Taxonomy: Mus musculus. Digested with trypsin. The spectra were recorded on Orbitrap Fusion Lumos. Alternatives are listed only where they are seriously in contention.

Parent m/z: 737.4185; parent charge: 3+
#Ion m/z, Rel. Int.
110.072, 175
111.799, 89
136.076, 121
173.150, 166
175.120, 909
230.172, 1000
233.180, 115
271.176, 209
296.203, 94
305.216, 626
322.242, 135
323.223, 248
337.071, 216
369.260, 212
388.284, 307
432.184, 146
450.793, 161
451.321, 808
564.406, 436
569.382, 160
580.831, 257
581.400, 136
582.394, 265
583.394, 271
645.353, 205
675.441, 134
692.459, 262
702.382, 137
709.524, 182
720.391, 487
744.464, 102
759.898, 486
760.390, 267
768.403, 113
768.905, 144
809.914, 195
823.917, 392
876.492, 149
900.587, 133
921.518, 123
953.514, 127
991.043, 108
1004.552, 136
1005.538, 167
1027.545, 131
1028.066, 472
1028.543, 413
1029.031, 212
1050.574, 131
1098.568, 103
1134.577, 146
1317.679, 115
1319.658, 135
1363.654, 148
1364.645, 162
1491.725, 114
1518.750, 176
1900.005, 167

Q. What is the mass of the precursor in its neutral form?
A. 2209.234 Da, i.e. (m/z − 1.00728) × 3.

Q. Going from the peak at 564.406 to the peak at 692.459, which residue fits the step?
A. That is a gap of 128.053, so it matches glutamine (Q) (residue mass 128.059).

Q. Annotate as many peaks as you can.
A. y1 +K[TMTpro] (451.321), y2 +L (564.406), y3 +Q (692.459), y5 +ND (921.518), y6 +E (1050.574), b1^2+ +[TMTpro]-K[TMTpro] (369.260), b2 +Y (900.587), b2^2+ (450.793), b4^2+ +ME (580.831), b5^2+ +E (645.353), b6^2+ +N (702.382), b7 +D (1518.750), b7^2+ (759.898), b8^2+ +Q (823.917), y3-17 (675.441), a1 (709.524), immonium Y (136.076)

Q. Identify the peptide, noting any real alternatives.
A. [TMTpro]-K[TMTpro]YMEENDQLK[TMTpro]
How sure: 0.99
Also possible: -

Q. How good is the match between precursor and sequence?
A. The theoretical m/z is 737.4151, which gives an error of +4.6 ppm.